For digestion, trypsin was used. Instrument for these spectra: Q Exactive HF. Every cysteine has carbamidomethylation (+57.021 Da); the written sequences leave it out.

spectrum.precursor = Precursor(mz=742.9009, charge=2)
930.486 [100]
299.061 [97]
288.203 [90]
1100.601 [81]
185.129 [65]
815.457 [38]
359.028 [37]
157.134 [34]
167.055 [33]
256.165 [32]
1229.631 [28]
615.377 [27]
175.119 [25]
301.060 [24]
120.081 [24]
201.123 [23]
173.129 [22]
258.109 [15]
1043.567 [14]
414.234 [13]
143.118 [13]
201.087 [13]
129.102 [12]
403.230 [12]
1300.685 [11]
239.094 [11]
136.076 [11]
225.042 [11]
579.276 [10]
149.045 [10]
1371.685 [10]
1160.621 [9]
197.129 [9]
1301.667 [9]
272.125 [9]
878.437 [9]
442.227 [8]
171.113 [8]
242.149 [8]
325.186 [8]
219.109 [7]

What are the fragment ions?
[(930.486, "y(8)"), (288.203, "y(2)"), (1100.601, "y(10)"), (185.129, "b(2)"), (815.457, "y(7)"), (157.134, "a(2)"), (256.165, "b(3)"), (1229.631, "y(11)"), (615.377, "y(5)"), (175.119, "y(1)"), (258.109, "int. AEG"), (1043.567, "y(9)"), (414.234, "a(5)"), (143.118, "int. GI-CO"), (201.087, "int. AE"), (403.230, "y(3)"), (1300.685, "y(12)"), (1371.685, "y(13)"), (272.125, "int. AAE"), (442.227, "b(5)"), (171.113, "int. GI")]

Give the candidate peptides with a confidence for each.
LAAEGIDAEVIDLR (high, 99%)

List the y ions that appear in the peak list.
y1, y2, y3, y5, y7, y8, y9, y10, y11, y12 and y13.

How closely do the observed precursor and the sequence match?
m/z (calc) = 742.9014; error = -0.7 ppm.